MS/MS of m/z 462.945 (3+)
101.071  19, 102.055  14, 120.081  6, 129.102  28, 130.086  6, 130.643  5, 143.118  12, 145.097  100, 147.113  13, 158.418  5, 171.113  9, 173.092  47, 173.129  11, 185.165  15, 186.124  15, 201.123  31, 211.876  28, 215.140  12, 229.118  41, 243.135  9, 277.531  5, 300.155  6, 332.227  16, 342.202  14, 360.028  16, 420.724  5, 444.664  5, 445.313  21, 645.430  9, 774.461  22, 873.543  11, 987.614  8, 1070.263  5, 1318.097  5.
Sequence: TAVELVESLLGKK (firm, 99%)
Mods: none | Molecular formula: C62H111N15O20 | Intensity explained: 78% | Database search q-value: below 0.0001 | From protein: Arginase (rocF, P39138) | Taxon: Bacillus subtilis | Neutral mass: 1385.813 Da
Annotation:
y1	147.113
y3	332.227
y4	445.313
y6	645.430
y7	774.461
y8	873.543
b2	173.092
y1-H2O	129.102
y1-NH3	130.086
a2	145.097
internal-AV-CO	143.118
internal-AV	171.113
internal-SL-CO	173.129
internal-GK	186.124
internal-SL	201.123
internal-EL-CO	215.140
internal-VE	229.118
internal-EL	243.135
internal-AVE	300.155
internal-VEL	342.202
E immonium	102.055

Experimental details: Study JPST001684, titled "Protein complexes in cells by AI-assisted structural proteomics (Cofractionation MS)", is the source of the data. The sample was obtained from Bacillus subtilis subsp. subtilis str. 168. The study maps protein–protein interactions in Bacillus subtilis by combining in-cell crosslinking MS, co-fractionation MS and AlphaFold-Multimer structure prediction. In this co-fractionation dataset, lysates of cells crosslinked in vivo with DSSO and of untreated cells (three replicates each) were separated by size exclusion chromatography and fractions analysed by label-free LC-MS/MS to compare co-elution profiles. Recorded for this sample: strain: 168. The sample was digested using trypsin. Data were collected on Q Exactive.